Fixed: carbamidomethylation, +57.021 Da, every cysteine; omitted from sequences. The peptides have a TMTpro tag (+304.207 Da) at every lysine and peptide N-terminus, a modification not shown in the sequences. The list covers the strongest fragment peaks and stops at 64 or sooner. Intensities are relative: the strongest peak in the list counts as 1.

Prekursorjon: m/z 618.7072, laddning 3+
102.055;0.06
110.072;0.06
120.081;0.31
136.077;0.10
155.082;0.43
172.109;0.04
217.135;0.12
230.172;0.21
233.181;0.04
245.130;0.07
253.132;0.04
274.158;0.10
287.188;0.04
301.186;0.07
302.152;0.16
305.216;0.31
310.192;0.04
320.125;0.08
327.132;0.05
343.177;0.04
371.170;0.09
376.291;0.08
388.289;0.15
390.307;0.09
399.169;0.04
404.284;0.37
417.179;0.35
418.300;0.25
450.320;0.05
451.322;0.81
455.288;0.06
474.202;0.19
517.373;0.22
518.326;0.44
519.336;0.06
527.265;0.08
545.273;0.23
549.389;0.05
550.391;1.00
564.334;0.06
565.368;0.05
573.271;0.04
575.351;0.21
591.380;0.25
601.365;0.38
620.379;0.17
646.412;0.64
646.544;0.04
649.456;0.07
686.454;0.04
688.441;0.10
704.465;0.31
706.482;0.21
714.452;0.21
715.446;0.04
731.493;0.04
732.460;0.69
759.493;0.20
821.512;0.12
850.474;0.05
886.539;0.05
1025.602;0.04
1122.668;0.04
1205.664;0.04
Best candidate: VNTIPGFDGVVK (99%)
Elemental formula: C73[13C]14H142N16[15N]4O23
Calculated mass: 1853.0908 Da
Mass error: +4.8 ppm
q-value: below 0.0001
Protein match: Propionyl-CoA carboxylase alpha chain, mitochondrial (Pcca, Q91ZA3)
Residues: 185-196
Measured neutral mass: 1853.100 Da
Labelled peaks: {"451.322": "y1", "550.391": "y2", "649.456": "y3", "706.482": "y4", "821.512": "y5", "1025.602": "y7", "1122.668": "y8", "404.284": "b1", "518.326": "b2", "732.460": "b4", "886.539": "b6", "1205.664": "b9", "601.365": "b3-H2O", "714.452": "b4-H2O", "376.291": "a1", "591.380": "a3", "704.465": "a4", "155.082": "int. PG", "302.152": "int. PGF", "320.125": "int. GFD", "417.179": "int. PGFD", "474.202": "int. PGFDG", "573.271": "int. PGFDGV", "120.081": "imm F", "305.216": "cleaved tag"}

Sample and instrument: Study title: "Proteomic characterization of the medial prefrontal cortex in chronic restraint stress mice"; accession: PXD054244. The sample material stems from Mus musculus. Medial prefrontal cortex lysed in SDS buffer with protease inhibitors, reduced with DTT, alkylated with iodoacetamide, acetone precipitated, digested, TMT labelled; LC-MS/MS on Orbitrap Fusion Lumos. Recorded for this sample: material: medial prefrontal cortex. The protease used was trypsin. Instrument | Orbitrap Fusion Lumos.